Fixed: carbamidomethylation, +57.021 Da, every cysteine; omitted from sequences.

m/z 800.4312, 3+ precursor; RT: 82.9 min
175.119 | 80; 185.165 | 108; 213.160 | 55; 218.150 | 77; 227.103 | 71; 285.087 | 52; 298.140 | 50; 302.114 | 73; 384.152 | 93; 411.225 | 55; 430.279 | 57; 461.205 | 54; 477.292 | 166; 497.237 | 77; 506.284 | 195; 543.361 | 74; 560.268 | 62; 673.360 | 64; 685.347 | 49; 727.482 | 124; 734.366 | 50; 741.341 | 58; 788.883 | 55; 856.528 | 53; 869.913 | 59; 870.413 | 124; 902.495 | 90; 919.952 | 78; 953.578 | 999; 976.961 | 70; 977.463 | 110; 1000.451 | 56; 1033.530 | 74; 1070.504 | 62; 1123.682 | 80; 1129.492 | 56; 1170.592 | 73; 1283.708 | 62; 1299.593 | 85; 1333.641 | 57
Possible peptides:
* DGQTIAVGGFGLCGIPEALIAALR, probability 90%
Mods: only the fixed ones | Elemental formula: C106H175N29O32S | Cleavages seen: 9 of 23 | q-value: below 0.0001 | Protein: CoA transferase subunit A (H16_A1331, Q0KC00) | Position in protein: 18-41 | Species: Cupriavidus necator | Observed mass: 2398.272 Da
Assignments:
- 175.119: y1
- 227.103: int. PE
- 298.140: int. PEA
- 384.152: b4-18
- 411.225: int. IPEA
- 430.279: y4
- 477.292: y9^2
- 497.237: b5-18
- 543.361: y5
- 685.347: b7
- 727.482: y7
- 856.528: y8
- 953.578: y9
- 1123.682: y11
- 1283.708: y12

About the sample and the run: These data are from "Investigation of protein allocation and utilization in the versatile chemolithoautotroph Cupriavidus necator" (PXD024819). Biological source: Cupriavidus necator H16. Sample details: strain: H16 (DSM 428); genome: GCA_000009285.2; material: whole cells; setting: chemostat steady state; medium: minimal medium, ammonium limitation (fructose carbon source); dilution rate: 0.20 per hour. The peptides come from proteins digested with trypsin. Mass spectrometer: Q Exactive HF. Fragmentation method: HCD.